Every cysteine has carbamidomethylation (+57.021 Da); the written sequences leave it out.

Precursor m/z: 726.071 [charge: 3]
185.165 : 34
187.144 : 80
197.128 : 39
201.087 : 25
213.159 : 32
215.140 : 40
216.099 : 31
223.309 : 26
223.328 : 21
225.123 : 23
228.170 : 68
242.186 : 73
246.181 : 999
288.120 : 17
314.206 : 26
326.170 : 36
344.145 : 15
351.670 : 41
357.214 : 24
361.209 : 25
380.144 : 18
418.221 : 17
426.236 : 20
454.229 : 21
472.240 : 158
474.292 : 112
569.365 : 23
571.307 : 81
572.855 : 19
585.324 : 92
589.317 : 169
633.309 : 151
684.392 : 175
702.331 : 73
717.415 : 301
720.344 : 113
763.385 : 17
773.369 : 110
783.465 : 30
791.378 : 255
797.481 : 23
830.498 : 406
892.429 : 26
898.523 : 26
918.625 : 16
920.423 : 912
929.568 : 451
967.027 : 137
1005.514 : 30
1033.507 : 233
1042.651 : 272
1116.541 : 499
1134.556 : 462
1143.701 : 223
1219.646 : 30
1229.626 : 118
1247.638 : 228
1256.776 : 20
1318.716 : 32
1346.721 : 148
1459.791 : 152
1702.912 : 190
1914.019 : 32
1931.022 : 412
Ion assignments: [(246.181, "y2 +VK"), (361.209, "y3 +D"), (474.292, "y4 +I"), (589.317, "y5 +D"), (717.415, "y6 +K"), (830.498, "y7 +L"), (929.568, "y8 +V"), (1042.651, "y9 +L"), (1143.701, "y10 +T"), (1256.776, "y11 +L"), (418.221, "b3 +RNF"), (633.309, "b5 +SQ"), (720.344, "b6 +S"), (791.378, "b7 +A"), (920.423, "b8 +E"), (1033.507, "b9 +L"), (1134.556, "b10 +T"), (1247.638, "b11 +L"), (1459.791, "b13 +VL"), (1702.912, "b15 +KD"), (1931.022, "b17 +ID"), (228.170, "y2-H2O"), (571.307, "y5-H2O"), (702.331, "b6-H2O"), (351.670, "b6-H2O++"), (773.369, "b7-H2O"), (1116.541, "b10-H2O"), (1229.626, "b11-H2O"), (763.385, "a7"), (892.429, "a8"), (1005.514, "a9"), (1219.646, "a11"), (185.165, "internal LV-CO"), (187.144, "internal LT-CO"), (197.128, "internal LT-H2O"), (201.087, "internal AE"), (213.159, "internal LV"), (215.140, "internal LT"), (216.099, "internal SQ"), (242.186, "internal LK"), (288.120, "internal SAE"), (314.206, "internal TLV"), (344.145, "internal DID"), (357.214, "internal LKD"), (472.240, "internal KDID")]
Suggested sequence: RNFSQSAELTLVLKDIDVK (prob. 0.99)
Modified residues: none
Intensity explained: 89%
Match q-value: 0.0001
Protein's organism: Nitrososphaera viennensis
Order not fixed by the main ion series: R1-F3, S4-Q5, V18-K19

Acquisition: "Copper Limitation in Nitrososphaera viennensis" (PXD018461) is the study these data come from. The sample was taken from Nitrososphaera viennensis EN76. Recorded for this sample: strain: EN76; material: cells; treatment: copper limitation (TETA chelator); time: 13 days; extract: TRIzol protein extract. Proteins were digested with trypsin. Note that the instrument was Q Exactive Plus. Charge deconvolution was applied to those fragments whose charge was readable.